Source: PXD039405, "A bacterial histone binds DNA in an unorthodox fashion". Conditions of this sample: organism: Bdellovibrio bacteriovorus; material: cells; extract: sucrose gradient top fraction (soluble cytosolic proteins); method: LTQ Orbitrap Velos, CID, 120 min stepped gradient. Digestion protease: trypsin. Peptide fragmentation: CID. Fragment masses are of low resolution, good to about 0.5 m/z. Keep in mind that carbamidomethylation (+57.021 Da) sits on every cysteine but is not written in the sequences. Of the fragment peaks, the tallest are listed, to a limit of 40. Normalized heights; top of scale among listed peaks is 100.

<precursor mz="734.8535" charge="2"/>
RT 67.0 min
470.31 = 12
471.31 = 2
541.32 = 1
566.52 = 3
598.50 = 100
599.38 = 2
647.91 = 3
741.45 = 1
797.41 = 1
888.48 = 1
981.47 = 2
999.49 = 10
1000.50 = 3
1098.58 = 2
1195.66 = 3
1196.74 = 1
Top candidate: DSAPPLM[Oxidation]EAAPPEK, high
Elemental formula: C63H101N15O23S
Theoretical neutral mass: 1467.6915 Da
Precursor mass error: +0.6 ppm
Backbone bonds with an ion: 6 of 13
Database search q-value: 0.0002
Organism: Bdellovibrio bacteriovorus
Residues whose order the peaks leave open: D1-A3, P5-L6, E8-A9, P11-K14
Annotation: 598.50 y11 2+, 470.31 y4, 999.49 b10, 1000.50 b10 iso1, 1195.66 y11, 1098.58 y10, 981.47 b10-H2O, 471.31 y4 iso1, 1196.74 y11 iso1, 541.32 y5, 888.48 y8, 741.45 y7